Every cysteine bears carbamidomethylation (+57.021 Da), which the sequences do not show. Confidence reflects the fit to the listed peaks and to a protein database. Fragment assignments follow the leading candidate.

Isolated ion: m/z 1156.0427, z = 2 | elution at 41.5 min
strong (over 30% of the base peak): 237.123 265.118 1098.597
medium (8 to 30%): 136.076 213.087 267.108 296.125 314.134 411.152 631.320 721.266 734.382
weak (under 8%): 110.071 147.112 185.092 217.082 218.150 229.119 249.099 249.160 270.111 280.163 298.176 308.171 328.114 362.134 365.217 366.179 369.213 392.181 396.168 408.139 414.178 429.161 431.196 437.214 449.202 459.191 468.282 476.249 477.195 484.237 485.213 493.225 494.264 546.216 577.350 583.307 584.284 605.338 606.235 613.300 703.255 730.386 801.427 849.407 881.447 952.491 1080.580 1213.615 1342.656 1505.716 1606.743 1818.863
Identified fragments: 237.12 -> a2+, 265.12 -> b2+, 1098.60 -> y10+, 631.32 -> y5+, 314.13 -> int. PDT, 213.09 -> int. DP, 721.27 -> int. PDTYED, 136.08 -> imm Y, 296.13 -> int. PDT-H2O, 267.11 -> int. HE, 730.39 -> y6+, 605.34 -> int. PSLAVH, 429.16 -> int. DPDT, 185.09 -> int. PS, 365.22 -> y3+, 801.43 -> y7+, 494.26 -> y4+, 328.11 -> int. DPD, 485.21 -> int. HEFA, 369.21 -> int. PSLA, 414.18 -> int. HEF, 468.28 -> int. PSLAV, 396.17 -> int. HEF-H2O, 366.18 -> int. VHE, 613.30 -> y5-H2O+, 110.07 -> imm H, 476.25 -> y4-H2O+, 437.21 -> int. AVHE, 1213.62 -> y11+, 1342.66 -> y12+, 392.18 -> int. YID, 218.15 -> y2+, 1080.58 -> y10-H2O+, 493.23 -> b4+, 147.11 -> y1+, 217.08 -> int. DT, 408.14 -> int. YED, 477.20 -> int. PDTY, 229.12 -> int. ID, 280.16 -> int. PSL-H2O, 1818.86 -> y16+, 1505.72 -> y13+, 298.18 -> int. PSL, 308.17 -> int. AVH, 249.10 -> int. HE-H2O
Proposed peptide: TYIDPDTYEDPSLAVHEFAK
Confidence: very strong, 99%
PTMs: none; Precursor error: +0.7 ppm; Bonds covered: 13 of 19; Order not fixed by the main ion series: T1-Y2, I3-D4, P5-T7, P11-L13

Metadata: Sample conditions: run type: standard. Which fragmentation method? HCD. The peptides are synthetic standards.